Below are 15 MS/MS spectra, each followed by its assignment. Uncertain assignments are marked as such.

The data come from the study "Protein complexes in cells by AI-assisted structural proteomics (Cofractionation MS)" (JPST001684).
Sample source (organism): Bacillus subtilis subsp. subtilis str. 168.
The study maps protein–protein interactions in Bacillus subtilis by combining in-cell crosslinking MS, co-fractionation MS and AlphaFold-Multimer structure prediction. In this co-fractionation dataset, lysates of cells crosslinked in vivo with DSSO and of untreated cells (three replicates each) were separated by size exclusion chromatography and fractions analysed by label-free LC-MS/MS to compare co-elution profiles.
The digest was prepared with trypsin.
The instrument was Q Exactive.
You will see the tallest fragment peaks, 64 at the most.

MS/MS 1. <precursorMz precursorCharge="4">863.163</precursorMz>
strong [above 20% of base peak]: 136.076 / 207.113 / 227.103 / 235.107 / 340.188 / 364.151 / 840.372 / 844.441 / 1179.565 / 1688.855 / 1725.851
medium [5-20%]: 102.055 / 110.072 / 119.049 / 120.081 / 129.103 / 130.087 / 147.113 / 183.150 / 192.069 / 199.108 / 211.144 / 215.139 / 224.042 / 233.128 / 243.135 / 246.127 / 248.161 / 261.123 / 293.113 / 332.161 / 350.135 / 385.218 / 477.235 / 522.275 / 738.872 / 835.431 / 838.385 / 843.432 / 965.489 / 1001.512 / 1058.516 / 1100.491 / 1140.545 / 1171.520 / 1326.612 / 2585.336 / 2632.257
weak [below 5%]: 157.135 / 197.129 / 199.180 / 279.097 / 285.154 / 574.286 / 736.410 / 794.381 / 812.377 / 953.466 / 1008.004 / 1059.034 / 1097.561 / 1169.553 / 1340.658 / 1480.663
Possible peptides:
1) AYELPELPYAYDALEPHIDKETMTIHHTK plus an aluminium ion in place of three protons (+23.958 Da), site not determined: probable, 90%
Labelled peaks: 147.113: y1, 248.161: y2, 385.218: y3, 522.275: y4, 736.410: y6, 1340.658: y11, 844.441: y14++, 965.489: y16++, 1058.516: y18++, 235.107: b2, 364.151: b3, 477.235: b4, 574.286: b5, 840.372: b7, 1100.491: b9, 1171.520: b10, 129.103: y1-H2O, 130.087: y1-NH3, 835.431: y14-H2O++, 207.113: a2, 812.377: a7, 183.150: internal LP-CO, 197.129: internal TI-H2O, 199.108: internal EP-CO, 211.144: internal LP, 215.139: internal TI, 227.103: internal EP, 233.128: internal PY-CO, 243.135: internal EL, 261.123: internal PY, 279.097: internal YD, 293.113: internal YE, 332.161: internal PYA, 340.188: internal ELP, 350.135: internal AYD, 102.055: imm E, 110.072: imm H, 136.076: imm Y

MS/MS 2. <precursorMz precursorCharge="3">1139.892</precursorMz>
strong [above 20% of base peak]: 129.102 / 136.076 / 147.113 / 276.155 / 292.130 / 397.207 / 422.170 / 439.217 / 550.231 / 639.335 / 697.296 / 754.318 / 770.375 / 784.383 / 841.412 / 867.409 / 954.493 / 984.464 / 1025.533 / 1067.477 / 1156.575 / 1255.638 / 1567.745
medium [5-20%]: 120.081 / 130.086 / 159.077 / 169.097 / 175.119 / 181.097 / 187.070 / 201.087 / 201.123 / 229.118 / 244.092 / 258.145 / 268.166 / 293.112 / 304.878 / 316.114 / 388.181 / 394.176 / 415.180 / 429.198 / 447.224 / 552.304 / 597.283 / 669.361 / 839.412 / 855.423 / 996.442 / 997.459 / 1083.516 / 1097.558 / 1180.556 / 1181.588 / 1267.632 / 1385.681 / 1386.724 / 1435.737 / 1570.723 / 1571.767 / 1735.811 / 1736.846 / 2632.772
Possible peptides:
1) QFYQFGIEAIGSKD(-h2o)PAIDAEVMALAMSIYEK: outside chance, 15%
2) QFYQFGIEAIGSKDPAID(-h2o)AEVMALAMSIYEK: outside chance, 10%
3) QFYQFGIEAIGS(-h2o)KDPAIDAEVMALAMSIYEK: outside chance, 5%
4) QFYQFGIEAIGSKDPAIDAE(-h2o)VMALAMSIYEK: outside chance, 5%
Same sequence; the site is what is uncertain.
Labelled peaks for the leading candidate: 147.113: y1, 276.155: y2, 439.217: y3, 552.304: y4, 639.335: y5, 770.375: y6, 841.412: y7, 954.493: y8, 1025.533: y9, 1156.575: y10, 1255.638: y11, 1267.632: y24++, 1571.767: b29++, 129.102: y1-H2O, 130.086: y1-NH3, 258.145: y2-H2O, 1736.846: y16-H2O, 422.170: b3-NH3, 550.231: b4-NH3, 697.296: b5-NH3, 754.318: b6-NH3, 867.409: b7-NH3, 996.442: b8-NH3, 1067.477: b9-NH3, 1180.556: b10-NH3, 159.077: internal DA-CO, 169.097: internal PA, 187.070: internal DA, 201.087: internal EA, 201.123: internal SI, 229.118: internal ID, 292.130: internal YQ, 293.112: internal YE, 316.114: internal DAE, 397.207: internal PAID, 415.180: internal DAEV, 429.198: internal IDAE, 447.224: internal FGIE, 120.081: imm F, 136.076: imm Y

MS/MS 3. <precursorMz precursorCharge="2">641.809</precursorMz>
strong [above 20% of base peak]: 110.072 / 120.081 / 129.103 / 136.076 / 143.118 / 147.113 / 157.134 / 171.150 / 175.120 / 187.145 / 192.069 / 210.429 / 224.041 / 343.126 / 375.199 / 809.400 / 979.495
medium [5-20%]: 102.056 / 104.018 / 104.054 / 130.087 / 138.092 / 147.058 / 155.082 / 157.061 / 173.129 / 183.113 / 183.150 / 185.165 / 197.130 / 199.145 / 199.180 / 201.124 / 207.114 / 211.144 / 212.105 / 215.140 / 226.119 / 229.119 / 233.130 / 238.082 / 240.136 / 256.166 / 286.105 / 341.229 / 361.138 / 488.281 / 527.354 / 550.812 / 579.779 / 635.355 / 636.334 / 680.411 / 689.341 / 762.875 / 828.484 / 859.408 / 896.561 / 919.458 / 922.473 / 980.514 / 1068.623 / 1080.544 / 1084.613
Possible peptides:
1) DSTGIC[+71.0371]FIGE[+14.0157]R: uncertain, 40%
Labelled peaks: 175.120: y1, 375.199: y3, 488.281: y4, 635.355: y5, 809.400: y6, 922.473: y7, 979.495: y8, 1080.544: y9, 361.138: b4, 286.105: b3-H2O, 343.126: b4-H2O, 120.081: imm F

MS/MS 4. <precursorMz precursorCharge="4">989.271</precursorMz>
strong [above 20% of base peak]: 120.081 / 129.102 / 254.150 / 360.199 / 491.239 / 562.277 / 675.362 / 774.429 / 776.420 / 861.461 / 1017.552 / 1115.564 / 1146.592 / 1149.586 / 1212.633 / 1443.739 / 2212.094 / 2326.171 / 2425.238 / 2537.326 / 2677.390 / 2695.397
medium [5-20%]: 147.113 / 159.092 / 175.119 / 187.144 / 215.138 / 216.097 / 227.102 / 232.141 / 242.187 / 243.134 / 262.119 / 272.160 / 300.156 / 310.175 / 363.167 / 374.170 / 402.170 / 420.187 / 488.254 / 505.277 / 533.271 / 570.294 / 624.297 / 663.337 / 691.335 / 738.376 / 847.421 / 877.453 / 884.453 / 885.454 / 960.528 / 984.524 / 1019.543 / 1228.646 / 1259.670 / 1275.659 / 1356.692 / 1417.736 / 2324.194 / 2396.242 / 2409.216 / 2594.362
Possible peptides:
1) LKYE(me)DIPEFPVSTVEGHAGQLVLGTLEGVSVIAMQGR: uncertain, 60%
2) LKYED(me)IPEFPVSTVEGHAGQLVLGTLEGVSVIAMQGR: outside chance, 25%
Same sequence; the site is what is uncertain.
Labelled peaks for the leading candidate: 175.119: y1, 232.141: y2, 360.199: y3, 491.239: y4, 562.277: y5, 675.362: y6, 774.429: y7, 861.461: y8, 960.528: y9, 1017.552: y10, 1146.592: y11, 1259.670: y12, 1417.736: y14, 242.187: b2, 663.337: b5, 776.420: b6, 1149.586: b9, 2212.094: b20, 1212.633: b22++, 2537.326: b23, 2594.362: b24, 2695.397: b25, 2677.390: b25-H2O, 187.144: internal TL-CO, 215.138: internal TL, 227.102: internal PE, 243.134: internal LE, 254.150: internal LGT-H2O, 272.160: internal LGT, 300.156: internal LEG, 374.170: internal PEF, 570.294: internal PEFPV, 120.081: imm F

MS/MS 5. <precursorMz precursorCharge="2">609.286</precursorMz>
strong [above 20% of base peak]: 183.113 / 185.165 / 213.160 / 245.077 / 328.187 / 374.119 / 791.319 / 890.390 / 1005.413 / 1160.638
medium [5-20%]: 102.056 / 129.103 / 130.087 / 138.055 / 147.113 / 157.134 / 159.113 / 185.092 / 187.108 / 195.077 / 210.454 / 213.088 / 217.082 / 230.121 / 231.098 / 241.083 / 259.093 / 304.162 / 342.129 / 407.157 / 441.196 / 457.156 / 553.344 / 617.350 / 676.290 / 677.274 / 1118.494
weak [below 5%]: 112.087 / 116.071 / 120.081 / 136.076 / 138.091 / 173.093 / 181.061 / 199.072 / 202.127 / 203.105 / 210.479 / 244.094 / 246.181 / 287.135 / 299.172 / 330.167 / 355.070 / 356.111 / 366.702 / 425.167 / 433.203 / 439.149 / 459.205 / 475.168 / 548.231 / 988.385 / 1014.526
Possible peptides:
1) VLDVNEN(deam)EER: probable, 95%
Labelled peaks: 304.162: y2, 433.203: y3, 548.231: y4, 677.274: y5, 791.319: y6, 890.390: y7, 1005.413: y8, 1118.494: y9, 213.160: b2, 328.187: b3, 287.135: y2-NH3, 988.385: y8-NH3, 185.165: a2, 217.082: internal EN(deam)-CO, 231.098: internal EE-CO, 241.083: internal EE-H2O, 244.094: internal NE, 245.077: internal EN(deam), 259.093: internal EE, 356.111: internal EN(deam)E-H2O, 374.119: internal EN(deam)E, 102.056: imm E, 112.087: imm R-NH3

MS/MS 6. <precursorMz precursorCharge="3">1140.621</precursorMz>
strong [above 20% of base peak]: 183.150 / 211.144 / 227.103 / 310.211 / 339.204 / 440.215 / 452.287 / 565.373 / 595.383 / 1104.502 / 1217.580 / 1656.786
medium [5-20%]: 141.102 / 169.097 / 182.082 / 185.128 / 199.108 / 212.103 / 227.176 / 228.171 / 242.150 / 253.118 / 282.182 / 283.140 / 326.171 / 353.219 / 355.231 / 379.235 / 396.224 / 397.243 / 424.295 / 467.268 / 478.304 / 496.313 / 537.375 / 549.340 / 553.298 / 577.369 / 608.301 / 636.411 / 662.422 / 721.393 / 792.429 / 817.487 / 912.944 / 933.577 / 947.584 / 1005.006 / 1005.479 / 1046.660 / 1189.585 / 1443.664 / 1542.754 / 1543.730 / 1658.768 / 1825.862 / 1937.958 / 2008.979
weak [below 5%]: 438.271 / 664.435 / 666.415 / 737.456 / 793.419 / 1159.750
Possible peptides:
1) GLDDADDRFVLPEVNPALAPLVSVVPLQLIAY: probable, 90%
Labelled peaks: 182.082: y1, 253.118: y2, 817.487: y7, 1104.502: b10, 1217.580: b11, 1443.664: b13, 1542.754: b14, 1656.786: b15, 912.944: b17++, 1937.958: b18, 2008.979: b19, 1005.006: b19++, 1189.585: a11, 282.182: internal PAL, 283.140: internal NPA, 310.211: internal VLP, 326.171: internal PEV, 339.204: internal PLQ, 353.219: internal PALA, 355.231: internal LQL, 396.224: internal NPAL, 397.243: internal PLVS, 438.271: internal VPLQ, 440.215: internal PEVN, 452.287: internal PLQL, 496.313: internal PLVSV, 565.373: internal PLQLI, 595.383: internal PLVSVV, 608.301: internal PEVNPA, 636.411: internal PLQLIA

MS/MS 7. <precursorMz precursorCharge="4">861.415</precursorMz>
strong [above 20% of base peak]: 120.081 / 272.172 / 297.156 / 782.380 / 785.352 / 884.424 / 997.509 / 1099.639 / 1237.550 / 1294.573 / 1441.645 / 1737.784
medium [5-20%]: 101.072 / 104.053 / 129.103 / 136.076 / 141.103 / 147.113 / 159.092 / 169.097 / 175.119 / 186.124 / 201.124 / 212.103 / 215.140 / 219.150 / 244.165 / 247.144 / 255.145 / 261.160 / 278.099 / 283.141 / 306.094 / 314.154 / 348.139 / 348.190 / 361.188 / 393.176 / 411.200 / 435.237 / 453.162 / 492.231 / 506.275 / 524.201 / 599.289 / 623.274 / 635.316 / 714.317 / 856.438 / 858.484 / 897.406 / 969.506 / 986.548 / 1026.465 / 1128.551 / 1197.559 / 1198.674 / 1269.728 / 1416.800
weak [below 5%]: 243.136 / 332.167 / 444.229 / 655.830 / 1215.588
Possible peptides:
1) ARQENDAVIM(ox)SIFVNPAQFGPNEDFEAYPR isolated at M+1: favoured, 70%
2) ARQENDAVIMSIFVNP(ox)AQFGPNEDFEAYPR isolated at M+1: outside chance, 15%
Same sequence; the site is what is uncertain.
Labelled peaks for the leading candidate: 175.119: y1, 272.172: y2, 435.237: y3, 506.275: y4, 635.316: y5, 782.380: y6, 897.406: y7, 1026.465: y8, 1237.550: y10, 1294.573: y11, 1441.645: y12, 1737.784: y15, 599.289: b5, 714.317: b6, 785.352: b7, 393.176: b7++, 884.424: b8, 997.509: b9, 255.145: y2-NH3, 969.506: a9, 141.103: internal PA-CO, 169.097: internal PA, 201.124: internal SI, 212.103: internal NP, 219.150: internal FV-CO, 247.144: internal FV, 261.160: internal IF, 283.141: internal NPA, 297.156: internal PAQ, 348.190: internal SIF, 361.188: internal FVN, 411.200: internal NPAQ, 101.072: imm Q, 104.053: imm M, 120.081: imm F, 136.076: imm Y

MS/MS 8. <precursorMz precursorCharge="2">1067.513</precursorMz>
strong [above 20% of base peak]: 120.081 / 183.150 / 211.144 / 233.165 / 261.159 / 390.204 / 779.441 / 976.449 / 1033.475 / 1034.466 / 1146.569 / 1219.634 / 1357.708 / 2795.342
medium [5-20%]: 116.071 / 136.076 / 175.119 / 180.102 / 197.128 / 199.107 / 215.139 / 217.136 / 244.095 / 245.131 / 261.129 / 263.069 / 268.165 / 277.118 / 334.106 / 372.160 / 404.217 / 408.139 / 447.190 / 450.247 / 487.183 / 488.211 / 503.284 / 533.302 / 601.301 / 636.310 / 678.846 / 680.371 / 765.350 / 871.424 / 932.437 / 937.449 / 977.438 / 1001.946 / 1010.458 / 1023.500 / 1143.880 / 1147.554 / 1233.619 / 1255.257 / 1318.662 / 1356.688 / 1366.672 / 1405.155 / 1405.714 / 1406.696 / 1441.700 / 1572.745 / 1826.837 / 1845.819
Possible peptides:
1) INFMGTNPLIGPNEADFGAR: probable, 85%
Labelled peaks: 175.119: y1, 450.247: y4, 636.310: y6, 765.350: y7, 976.449: y9, 1033.475: y10, 1146.569: y11, 1356.688: y13, 678.846: y13++, 871.424: y17-H2O++, 268.165: internal IGP, 120.081: imm F

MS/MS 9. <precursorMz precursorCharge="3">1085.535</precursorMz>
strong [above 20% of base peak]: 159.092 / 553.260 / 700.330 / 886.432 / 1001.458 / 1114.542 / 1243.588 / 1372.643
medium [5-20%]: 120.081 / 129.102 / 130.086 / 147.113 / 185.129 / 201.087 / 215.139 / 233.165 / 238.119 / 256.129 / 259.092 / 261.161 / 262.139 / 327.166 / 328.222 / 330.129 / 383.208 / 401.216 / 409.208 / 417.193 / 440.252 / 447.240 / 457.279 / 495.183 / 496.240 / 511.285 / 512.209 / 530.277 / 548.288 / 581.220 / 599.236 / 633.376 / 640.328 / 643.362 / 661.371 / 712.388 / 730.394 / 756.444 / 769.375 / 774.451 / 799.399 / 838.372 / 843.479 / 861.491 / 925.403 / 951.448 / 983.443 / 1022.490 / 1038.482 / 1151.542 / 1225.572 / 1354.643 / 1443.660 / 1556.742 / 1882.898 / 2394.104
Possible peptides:
1) LFWTLLSPNGGGEPTGALAEEIN(deam)SVFGSFDK: secure, 99%
Labelled peaks: 147.113: y1, 262.139: y2, 409.208: y3, 496.240: y4, 553.260: y5, 700.330: y6, 799.399: y7, 886.432: y8, 1001.458: y9, 1114.542: y10, 1243.588: y11, 1443.660: y13, 1556.742: y14, 1882.898: y18, 2394.104: y24, 261.161: b2, 447.240: b3, 548.288: b4, 661.371: b5, 774.451: b6, 861.491: b7, 129.102: y1-H2O, 130.086: y1-NH3, 983.443: y9-H2O, 1225.572: y11-H2O, 530.277: b4-H2O, 643.362: b5-H2O, 756.444: b6-H2O, 843.479: b7-H2O, 233.165: a2, 633.376: a5, 185.129: internal AL, 201.087: internal AE, 215.139: internal TL, 238.119: internal PTG-H2O, 256.129: internal PTG, 259.092: internal EE, 327.166: internal PTGA, 328.222: internal TLL, 330.129: internal AEE, 383.208: internal WTL-H2O, 401.216: internal WTL, 440.252: internal PTGAL, 511.285: internal PTGALA, 512.209: internal PNGGGE, 120.081: imm F, 159.092: imm W

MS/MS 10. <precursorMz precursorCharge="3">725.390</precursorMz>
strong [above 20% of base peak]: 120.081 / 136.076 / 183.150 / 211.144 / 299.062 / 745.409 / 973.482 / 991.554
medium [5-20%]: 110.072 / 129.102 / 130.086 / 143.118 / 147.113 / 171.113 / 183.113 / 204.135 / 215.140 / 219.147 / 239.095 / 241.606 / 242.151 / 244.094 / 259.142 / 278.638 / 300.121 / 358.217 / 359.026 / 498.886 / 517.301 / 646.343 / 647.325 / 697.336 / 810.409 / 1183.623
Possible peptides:
1) LHPSDFIYPIFVVEGLE(me)GK: favoured, 80%
Labelled peaks: 147.113: y1, 204.135: y2, 517.301: y5, 646.343: y6, 745.409: y7, 991.554: y9, 697.336: b6, 810.409: b7, 973.482: b8, 1183.623: b10, 129.102: y1-H2O, 130.086: y1-NH3, 143.118: internal GL-CO, 171.113: internal GL, 183.150: internal PI-CO, 211.144: internal PI, 300.121: internal PSD, 358.217: internal PIF, 110.072: imm H, 120.081: imm F, 136.076: imm Y

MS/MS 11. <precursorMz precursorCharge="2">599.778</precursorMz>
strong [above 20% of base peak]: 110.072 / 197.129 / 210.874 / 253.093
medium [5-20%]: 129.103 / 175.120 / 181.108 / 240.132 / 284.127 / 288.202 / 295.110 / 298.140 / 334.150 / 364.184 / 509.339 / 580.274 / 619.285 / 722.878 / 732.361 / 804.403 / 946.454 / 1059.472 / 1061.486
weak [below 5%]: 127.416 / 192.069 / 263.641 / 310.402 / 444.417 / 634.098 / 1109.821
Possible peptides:
1) HDVDLPW(diox)ER: probable, 85%
Labelled peaks: 175.120: y1, 619.285: y4, 732.361: y5, 946.454: y7, 1061.486: y8, 253.093: b2, 580.274: b5, 334.150: b3-H2O, 110.072: imm H

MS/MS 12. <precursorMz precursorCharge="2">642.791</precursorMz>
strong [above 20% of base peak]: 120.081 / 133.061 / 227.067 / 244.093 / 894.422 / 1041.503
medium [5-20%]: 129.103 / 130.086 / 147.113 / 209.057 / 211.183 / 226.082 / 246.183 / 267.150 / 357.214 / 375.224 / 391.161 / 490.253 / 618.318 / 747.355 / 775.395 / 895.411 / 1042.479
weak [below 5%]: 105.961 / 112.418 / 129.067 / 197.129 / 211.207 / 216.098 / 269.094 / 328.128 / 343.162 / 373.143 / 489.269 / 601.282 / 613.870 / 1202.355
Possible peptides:
1) DQFFEQN(deam)EVK: probable, 90%
2) DQFFEQ(deam)NEVK: outside chance, 10%
Same sequence; the site is what is uncertain.
Labelled peaks for the leading candidate: 147.113: y1, 246.183: y2, 375.224: y3, 490.253: y4, 618.318: y5, 747.355: y6, 894.422: y7, 1041.503: y8, 244.093: b2, 391.161: b3, 129.103: y1-H2O, 130.086: y1-NH3, 357.214: y3-H2O, 601.282: y5-NH3, 226.082: b2-H2O, 227.067: b2-NH3, 216.098: a2, 120.081: imm F

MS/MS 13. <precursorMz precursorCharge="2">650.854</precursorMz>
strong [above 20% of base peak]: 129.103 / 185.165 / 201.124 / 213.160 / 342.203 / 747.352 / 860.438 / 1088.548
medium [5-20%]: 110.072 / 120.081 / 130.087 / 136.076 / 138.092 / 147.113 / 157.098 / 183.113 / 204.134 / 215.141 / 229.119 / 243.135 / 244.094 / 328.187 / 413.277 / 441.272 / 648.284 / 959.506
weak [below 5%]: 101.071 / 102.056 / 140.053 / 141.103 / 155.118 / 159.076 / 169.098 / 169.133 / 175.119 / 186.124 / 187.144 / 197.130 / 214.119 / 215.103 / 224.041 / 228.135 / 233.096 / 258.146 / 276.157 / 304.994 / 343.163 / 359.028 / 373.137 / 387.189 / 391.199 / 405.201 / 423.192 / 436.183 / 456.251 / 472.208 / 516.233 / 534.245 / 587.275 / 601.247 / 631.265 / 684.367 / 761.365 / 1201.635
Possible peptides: unknown

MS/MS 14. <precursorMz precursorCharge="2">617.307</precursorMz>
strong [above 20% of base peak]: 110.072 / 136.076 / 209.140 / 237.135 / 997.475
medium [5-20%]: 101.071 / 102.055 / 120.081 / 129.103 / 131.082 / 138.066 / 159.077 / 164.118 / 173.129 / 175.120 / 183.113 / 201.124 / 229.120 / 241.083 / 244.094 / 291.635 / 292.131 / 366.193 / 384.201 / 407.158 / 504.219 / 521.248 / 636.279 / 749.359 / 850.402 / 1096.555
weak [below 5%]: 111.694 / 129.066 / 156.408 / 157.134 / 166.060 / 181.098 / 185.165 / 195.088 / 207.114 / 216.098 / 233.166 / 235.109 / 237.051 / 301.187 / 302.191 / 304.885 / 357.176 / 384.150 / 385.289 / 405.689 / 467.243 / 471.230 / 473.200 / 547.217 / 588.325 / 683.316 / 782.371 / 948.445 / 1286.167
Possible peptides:
1) HVFTIDW(diox)AGR: probable, 85%
Labelled peaks: 175.120: y1, 521.248: y4, 636.279: y5, 749.359: y6, 850.402: y7, 997.475: y8, 1096.555: y9, 237.135: b2, 384.201: b3, 504.219: y4-NH3, 366.193: b3-H2O, 467.243: b4-H2O, 209.140: a2, 101.071: internal AG-CO, 129.066: internal AG, 201.124: internal ID-CO, 229.120: internal ID, 110.072: imm H, 120.081: imm F

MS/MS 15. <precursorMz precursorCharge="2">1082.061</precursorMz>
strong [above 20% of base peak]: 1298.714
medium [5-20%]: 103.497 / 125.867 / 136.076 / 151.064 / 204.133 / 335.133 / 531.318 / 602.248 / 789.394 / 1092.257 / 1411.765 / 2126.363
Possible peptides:
1) YGNTSAASIPISLVEELE(me)AGK: outside chance, 25%
2) YGNTSAASIPISLVE(me)ELEAGK: outside chance, 5%
3) YGNTSAASIPISLVEE(me)LEAGK: outside chance, 5%
Same sequence; the site is what is uncertain.
Labelled peaks for the leading candidate: 204.133: y2, 789.394: y7, 1298.714: y12, 335.133: b3, 136.076: imm Y